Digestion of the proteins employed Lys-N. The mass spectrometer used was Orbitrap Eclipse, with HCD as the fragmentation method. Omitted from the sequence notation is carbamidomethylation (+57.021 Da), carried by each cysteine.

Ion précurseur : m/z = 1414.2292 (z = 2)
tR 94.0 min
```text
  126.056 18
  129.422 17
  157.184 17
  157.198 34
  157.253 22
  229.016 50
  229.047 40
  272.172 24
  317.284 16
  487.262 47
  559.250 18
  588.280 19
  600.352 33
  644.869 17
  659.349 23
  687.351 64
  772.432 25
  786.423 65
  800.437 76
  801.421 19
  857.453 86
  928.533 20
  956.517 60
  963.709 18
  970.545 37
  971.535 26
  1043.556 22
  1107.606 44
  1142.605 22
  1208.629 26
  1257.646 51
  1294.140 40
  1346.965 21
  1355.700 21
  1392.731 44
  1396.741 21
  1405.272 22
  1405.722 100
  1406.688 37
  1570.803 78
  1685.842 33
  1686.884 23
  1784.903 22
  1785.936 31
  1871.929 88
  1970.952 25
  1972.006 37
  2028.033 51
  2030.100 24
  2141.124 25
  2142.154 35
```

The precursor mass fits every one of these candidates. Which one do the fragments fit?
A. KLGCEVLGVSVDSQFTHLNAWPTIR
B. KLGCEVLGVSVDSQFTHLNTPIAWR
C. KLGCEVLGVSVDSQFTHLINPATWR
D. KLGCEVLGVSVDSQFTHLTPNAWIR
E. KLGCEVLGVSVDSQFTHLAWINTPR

Answer: E
For the b and y ions, the match counts are 18 for A, 18 for B, 18 for C, 18 for D and 22 for E.

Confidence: 99%
Assigned peaks:
- 272.172: y2
- 487.262: y4
- 588.280: b5
- 600.352: y5
- 659.349: a6
- 687.351: b6
- 772.432: a7
- 786.423: y6
- 800.437: b7
- 857.453: b8
- 928.533: a9
- 956.517: b9
- 970.545: y8
- 1043.556: b10
- 1107.606: y9
- 1142.605: b11
- 1208.629: y10
- 1257.646: b12
- 1355.700: y11
- 1405.722: p-NH3++
- 1570.803: y13
- 1685.842: y14
- 1784.903: y15
- 1871.929: y16
- 2028.033: y18
- 2141.124: y19